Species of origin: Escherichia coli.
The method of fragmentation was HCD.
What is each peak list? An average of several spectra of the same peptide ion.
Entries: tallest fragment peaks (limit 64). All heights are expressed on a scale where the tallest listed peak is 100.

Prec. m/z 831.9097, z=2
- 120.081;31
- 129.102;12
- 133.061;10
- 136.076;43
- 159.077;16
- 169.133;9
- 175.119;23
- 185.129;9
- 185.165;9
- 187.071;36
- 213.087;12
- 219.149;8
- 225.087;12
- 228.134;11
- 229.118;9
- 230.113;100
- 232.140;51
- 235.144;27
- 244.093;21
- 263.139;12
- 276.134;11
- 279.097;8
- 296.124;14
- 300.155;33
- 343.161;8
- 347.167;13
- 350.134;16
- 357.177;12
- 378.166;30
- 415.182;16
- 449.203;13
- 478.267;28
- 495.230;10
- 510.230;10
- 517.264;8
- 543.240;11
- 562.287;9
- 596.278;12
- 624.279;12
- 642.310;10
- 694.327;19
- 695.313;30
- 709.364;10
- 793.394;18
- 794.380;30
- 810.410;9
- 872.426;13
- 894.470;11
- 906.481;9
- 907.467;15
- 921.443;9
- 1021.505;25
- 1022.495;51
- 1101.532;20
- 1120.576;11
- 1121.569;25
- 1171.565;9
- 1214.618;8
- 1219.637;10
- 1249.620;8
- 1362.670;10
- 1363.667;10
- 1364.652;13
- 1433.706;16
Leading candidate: VYDALYQTITHGAPN [99%]
Monoisotopic mass: 1661.8049 Da
Protein match: Uncharacterized oxidoreductase YhhX (yhhX, P46853)
Residues: 301-315
Organism: Escherichia coli
Residues the ladder does not order: V1-Y2, Y6-Q7, H11-G12
Fragment annotation: y1+ = 133.061, Imm-Y = 136.076, y2-NH3+ = 213.087, y2+ = 230.113, a2+ = 235.144, b2+ = 263.139, int DAL = 300.155, int YDA = 350.134, b3+ = 378.166, b4+ = 449.203, y5+ = 495.230, b5+ = 562.287, y6+ = 596.278, y7+ = 709.364, y8+ = 810.410, y9-NH3+ = 921.443, y10+ = 1101.532, y11+ = 1214.618, b12+ = 1362.670, b12+ isotope = 1363.667, b12+ 2nd isotope = 1364.652, b13+ = 1433.706